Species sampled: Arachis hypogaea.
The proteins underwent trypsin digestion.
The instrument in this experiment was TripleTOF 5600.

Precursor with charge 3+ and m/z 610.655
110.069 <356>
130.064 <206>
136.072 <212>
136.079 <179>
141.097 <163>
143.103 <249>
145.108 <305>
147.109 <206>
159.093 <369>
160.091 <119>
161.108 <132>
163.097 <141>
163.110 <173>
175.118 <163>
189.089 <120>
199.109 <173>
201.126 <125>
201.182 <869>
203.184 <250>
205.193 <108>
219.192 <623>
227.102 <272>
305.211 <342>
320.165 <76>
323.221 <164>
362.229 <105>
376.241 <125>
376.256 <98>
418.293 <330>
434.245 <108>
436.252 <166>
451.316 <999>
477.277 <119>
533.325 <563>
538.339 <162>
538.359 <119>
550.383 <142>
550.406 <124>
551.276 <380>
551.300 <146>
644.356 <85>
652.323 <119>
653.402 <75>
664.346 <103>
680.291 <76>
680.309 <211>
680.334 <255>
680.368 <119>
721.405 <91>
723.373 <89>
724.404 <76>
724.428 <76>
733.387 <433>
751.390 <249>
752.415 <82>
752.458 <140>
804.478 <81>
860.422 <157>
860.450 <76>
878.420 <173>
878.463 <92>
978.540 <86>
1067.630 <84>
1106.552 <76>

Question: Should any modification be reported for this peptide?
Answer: Yes, the peptide bears an iTRAQ 8-plex tag on the N-terminus and an iTRAQ 8-plex tag on K10.

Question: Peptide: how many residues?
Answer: Length: 10 residues.

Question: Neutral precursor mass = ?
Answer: Applying (m/z − 1.00728) × 3 yields 1828.943 Da.

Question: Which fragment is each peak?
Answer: [(159.093, "imm(W)"), (305.211, "whole tag"), (436.252, "b1"), (451.316, "y1"), (538.359, "y2"), (551.276, "b2"), (652.323, "a3"), (680.334, "b3"), (724.428, "y3"), (860.422, "b5-H2O"), (878.420, "b5"), (1106.552, "b7")]

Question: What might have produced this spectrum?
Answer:
1. (+304.21)-MDEPTVEWSK(+304.21) | 0.99

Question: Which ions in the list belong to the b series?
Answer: b1, b2, b3, b5 and b7.

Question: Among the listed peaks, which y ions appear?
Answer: y1, y2 and y3.